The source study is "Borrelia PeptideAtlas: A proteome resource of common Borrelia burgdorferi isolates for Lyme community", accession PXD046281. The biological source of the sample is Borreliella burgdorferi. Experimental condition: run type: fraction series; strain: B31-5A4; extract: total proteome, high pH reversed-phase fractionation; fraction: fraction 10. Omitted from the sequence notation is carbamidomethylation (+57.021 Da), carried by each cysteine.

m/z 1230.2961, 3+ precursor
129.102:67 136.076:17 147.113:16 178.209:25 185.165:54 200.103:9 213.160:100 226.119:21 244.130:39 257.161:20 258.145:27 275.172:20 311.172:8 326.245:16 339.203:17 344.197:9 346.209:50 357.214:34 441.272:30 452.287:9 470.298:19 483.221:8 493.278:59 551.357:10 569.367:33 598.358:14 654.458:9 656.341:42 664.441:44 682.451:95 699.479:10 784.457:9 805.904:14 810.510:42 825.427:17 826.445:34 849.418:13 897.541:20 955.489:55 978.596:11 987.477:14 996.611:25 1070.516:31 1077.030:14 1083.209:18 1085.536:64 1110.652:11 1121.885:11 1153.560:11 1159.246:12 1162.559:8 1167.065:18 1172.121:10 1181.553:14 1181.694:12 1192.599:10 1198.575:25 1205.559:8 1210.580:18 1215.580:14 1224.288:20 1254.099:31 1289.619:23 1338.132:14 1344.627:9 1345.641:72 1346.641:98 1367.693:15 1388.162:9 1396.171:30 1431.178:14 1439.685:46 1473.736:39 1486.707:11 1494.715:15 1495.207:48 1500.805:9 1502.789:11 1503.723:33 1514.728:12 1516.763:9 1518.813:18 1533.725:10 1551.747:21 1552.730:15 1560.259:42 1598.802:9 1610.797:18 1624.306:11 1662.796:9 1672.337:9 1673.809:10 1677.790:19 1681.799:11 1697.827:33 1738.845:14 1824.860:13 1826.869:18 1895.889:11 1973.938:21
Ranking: {"IVLDKLQSVNASSYPVFESHKFQDEGLYFAQK picked at isotope +1": 0.90}
PTMs: none
Formula: C170H255N41O51
Cleavages seen: 28 of 31
Measured neutral mass: 3687.866 Da (M+1 peak)
Matched peaks:
147.113 → y1
275.172 → y2
346.209 → y3
493.278 → y4
656.341 → y5
826.445 → y7
955.489 → y8
1070.516 → y9
1198.575 → y10
1345.641 → y11
1473.736 → y12
1610.797 → y13
805.904 → y13²⁺
1697.827 → y14
849.418 → y14²⁺
1826.869 → y15
1973.938 → y16
987.477 → y16²⁺
1085.536 → y18²⁺
1167.065 → y19²⁺
1210.580 → y20²⁺
1254.099 → y21²⁺
1289.619 → y22²⁺
1346.641 → y23²⁺
1396.171 → y24²⁺
1439.685 → y25²⁺
1503.723 → y26²⁺
1560.259 → y27²⁺
1624.306 → y28²⁺
1159.246 → y30³⁺
213.160 → b2
326.245 → b3
441.272 → b4
569.367 → b5
682.451 → b6
810.510 → b7
897.541 → b8
996.611 → b9
1110.652 → b10
1181.694 → b11
1518.813 → b14
1172.121 → b21²⁺
1516.763 → b27²⁺
129.102 → y1-H2O
257.161 → y2-H2O
258.145 → y2-NH3
1181.553 → y10-NH3
1077.030 → y18-NH3²⁺
1338.132 → y23-NH3²⁺
1431.178 → y25-NH3²⁺
1494.715 → y26-H2O²⁺
1495.207 → y26-NH3²⁺
1551.747 → y27-NH3²⁺
551.357 → b5-H2O
664.441 → b6-H2O
978.596 → b9-H2O
1500.805 → b14-H2O
185.165 → a2
654.458 → a6
1224.288 → prec-NH3³⁺
200.103 → AQ internal
244.130 → DK internal
344.197 → PVF internal
357.214 → LDK internal
470.298 → LDKL internal
136.076 → immonium Y